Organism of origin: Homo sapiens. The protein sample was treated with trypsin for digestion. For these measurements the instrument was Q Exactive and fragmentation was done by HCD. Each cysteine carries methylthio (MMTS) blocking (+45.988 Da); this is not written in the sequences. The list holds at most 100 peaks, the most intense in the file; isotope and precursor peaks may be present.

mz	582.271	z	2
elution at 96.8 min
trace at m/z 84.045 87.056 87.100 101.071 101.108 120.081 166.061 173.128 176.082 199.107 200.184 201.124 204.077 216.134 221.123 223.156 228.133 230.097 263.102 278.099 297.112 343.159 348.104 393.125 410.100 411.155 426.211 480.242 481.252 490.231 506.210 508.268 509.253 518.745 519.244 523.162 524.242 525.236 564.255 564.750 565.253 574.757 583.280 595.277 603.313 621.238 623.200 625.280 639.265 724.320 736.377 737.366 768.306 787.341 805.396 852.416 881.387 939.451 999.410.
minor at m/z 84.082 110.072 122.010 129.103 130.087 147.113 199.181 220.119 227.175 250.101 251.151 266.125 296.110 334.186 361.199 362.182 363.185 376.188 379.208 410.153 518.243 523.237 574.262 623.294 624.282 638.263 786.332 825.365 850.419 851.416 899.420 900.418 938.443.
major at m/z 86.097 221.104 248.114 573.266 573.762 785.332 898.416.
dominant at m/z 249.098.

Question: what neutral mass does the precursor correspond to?
From (m/z − 1.00728) × 2 we get 1162.527 Da.

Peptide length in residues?
A total of 9 residues.

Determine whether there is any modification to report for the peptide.
Modifications to report: none.

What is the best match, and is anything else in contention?
1. QHLFDLNCK 0.99

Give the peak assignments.
| m/z | ion |
|---|---|
| 84.045 | Imm-Q-NH3 |
| 84.082 | Imm-K-NH3 |
| 86.097 | Imm-L/I |
| 87.056 | Imm-N |
| 87.100 | Imm-L/I isotope |
| 101.071 | a1 |
| 101.108 | Imm-K |
| 110.072 | Imm-H |
| 120.081 | Imm-F |
| 129.103 | y1-H2O |
| 130.087 | y1-NH3 |
| 147.113 | y1 |
| 223.156 | internal HL-CO |
| 228.133 | internal LN |
| 248.114 | b2-H2O |
| 249.098 | b2-NH3 |
| 250.101 | b2-NH3 isotope |
| 251.151 | internal HL |
| 263.102 | internal FD |
| 266.125 | b2 |
| 278.099 | y2-H2O |
| 296.110 | y2 |
| 297.112 | y2 isotope |
| 343.159 | internal DLN |
| 361.199 | b3-H2O |
| 362.182 | b3-NH3 |
| 363.185 | b3-NH3 isotope |
| 376.188 | internal LFD |
| 379.208 | b3 |
| 393.125 | y3-NH3 |
| 410.153 | y3 |
| 411.155 | y3 isotope |
| 490.231 | internal FDLN |
| 506.210 | y4-NH3 |
| 508.268 | b4-H2O |
| 509.253 | b4-NH3 |
| 518.243 | y8++ |
| 518.745 | y8++ isotope |
| 519.244 | y8++ 2nd isotope |
| 523.237 | y4 |
| 524.242 | y4 isotope |
| 573.266 | prec-H2O++ |
| 621.238 | y5-NH3 |
| 623.294 | b5-H2O |
| 624.282 | b5-NH3 |
| 625.280 | b5-NH3 isotope |
| 638.263 | y5 |
| 639.265 | y5 isotope |
| 736.377 | b6-H2O |
| 737.366 | b6-NH3 |
| 768.306 | y6-NH3 |
| 785.332 | y6 |
| 786.332 | y6 isotope |
| 787.341 | y6 2nd isotope |
| 850.419 | b7-H2O |
| 851.416 | b7-H2O isotope |
| 852.416 | b7-H2O 2nd isotope |
| 881.387 | y7-NH3 |
| 898.416 | y7 |
| 899.420 | y7 isotope |
| 900.418 | y7 2nd isotope |
| 999.410 | b8-H2O |